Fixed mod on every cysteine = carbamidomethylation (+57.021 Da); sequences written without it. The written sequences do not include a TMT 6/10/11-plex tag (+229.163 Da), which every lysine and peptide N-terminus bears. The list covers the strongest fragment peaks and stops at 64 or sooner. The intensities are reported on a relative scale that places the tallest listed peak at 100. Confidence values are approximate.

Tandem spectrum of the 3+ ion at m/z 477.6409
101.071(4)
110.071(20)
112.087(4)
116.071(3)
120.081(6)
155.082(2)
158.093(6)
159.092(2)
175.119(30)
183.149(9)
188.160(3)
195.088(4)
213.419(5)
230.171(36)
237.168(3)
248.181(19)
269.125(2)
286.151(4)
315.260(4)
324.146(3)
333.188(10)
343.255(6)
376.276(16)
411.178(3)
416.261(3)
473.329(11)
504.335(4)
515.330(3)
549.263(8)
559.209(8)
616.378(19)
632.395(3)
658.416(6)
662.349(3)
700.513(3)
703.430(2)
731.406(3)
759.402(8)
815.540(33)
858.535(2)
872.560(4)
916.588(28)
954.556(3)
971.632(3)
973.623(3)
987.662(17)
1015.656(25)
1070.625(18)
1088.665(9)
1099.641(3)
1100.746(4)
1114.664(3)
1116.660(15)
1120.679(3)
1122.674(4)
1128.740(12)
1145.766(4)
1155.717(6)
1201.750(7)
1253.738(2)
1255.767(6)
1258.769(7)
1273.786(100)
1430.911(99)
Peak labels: 101.071 Q immonium, 112.087 R-NH3 immonium, 158.093 y_1-NH3, 175.119 y_1, 230.171 tag ion, 286.151 y_2-NH3, 315.260 a_1, 343.255 b_1, 416.261 y_3, 515.330 y_4, 616.378 y_5, 700.513 b_2, 731.406 y_6, 815.540 b_3, 916.588 b_4, 987.662 a_5, 1015.656 b_5, 1088.665 y_7, 1100.746 a_6, 1128.740 b_6, 1430.911 parent
Likeliest peptide: IKDTVLQR - almost certain
Modifications: only the fixed ones
Chemical formula: C58[13C]8H117N15[15N]2O17
Calculated mass: 1429.9022 Da
Matched intensity: 50%
Protein match: Trifunctional purine biosynthetic protein adenosine-3 (GART, P22102)
Protein positions: 250-257
Order not fixed by the main ion series: none

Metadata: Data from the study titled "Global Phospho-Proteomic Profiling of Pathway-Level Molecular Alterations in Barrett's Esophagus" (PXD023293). The sample originates from Homo sapiens. Conditions of this sample: material: esophageal biopsy; multiplexed: Barrett's esophagus, paired adjacent normal and non-Barrett's control biopsies. Proteolysis was carried out with trypsin. The spectra were recorded on Q Exactive HF-X. Note that fragments of known charge are reported as if singly charged.